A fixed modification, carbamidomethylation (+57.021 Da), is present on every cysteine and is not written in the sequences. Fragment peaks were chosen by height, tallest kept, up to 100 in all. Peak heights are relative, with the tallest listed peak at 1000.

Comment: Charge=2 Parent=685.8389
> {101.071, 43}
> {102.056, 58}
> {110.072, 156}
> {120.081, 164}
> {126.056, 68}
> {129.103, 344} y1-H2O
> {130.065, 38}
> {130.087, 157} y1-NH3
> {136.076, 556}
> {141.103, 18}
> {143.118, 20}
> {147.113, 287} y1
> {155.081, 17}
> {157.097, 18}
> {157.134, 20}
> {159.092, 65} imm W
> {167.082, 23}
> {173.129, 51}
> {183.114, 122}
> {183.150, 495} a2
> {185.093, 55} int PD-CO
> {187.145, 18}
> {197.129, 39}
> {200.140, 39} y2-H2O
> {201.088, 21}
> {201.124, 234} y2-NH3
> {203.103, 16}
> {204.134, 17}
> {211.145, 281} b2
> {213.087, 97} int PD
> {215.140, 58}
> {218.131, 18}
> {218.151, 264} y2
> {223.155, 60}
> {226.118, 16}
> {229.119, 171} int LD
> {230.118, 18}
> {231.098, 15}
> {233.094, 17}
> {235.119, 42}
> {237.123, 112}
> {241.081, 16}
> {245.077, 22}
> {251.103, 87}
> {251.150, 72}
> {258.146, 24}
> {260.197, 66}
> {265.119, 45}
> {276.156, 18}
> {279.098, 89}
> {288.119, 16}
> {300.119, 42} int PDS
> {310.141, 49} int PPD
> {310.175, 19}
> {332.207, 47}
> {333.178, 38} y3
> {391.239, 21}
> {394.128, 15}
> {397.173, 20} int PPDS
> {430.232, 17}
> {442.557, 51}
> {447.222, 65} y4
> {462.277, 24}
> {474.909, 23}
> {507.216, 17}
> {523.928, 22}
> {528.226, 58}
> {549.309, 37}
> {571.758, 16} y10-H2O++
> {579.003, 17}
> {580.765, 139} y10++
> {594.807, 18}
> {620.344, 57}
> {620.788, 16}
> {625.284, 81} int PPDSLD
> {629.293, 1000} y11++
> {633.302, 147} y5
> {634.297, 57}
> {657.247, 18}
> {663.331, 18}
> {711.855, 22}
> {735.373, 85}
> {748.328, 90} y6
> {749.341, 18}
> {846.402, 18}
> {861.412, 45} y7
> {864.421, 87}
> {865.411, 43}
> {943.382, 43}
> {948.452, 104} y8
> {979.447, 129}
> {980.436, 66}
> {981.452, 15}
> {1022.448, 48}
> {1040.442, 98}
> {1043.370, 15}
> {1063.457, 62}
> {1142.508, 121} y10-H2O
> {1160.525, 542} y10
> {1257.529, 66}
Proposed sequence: LPPDSLDWNDAK (99%)
Mods: none
Molecular formula: C61H91N15O21
Bonds covered: 10 of 11
Residues the ladder does not order: P3-D4

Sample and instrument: Biological source: Homo sapiens. Recorded for this sample: method: Q Exactive, LC-MS/MS. Digestion protease: trypsin. Fragmentation was done with HCD.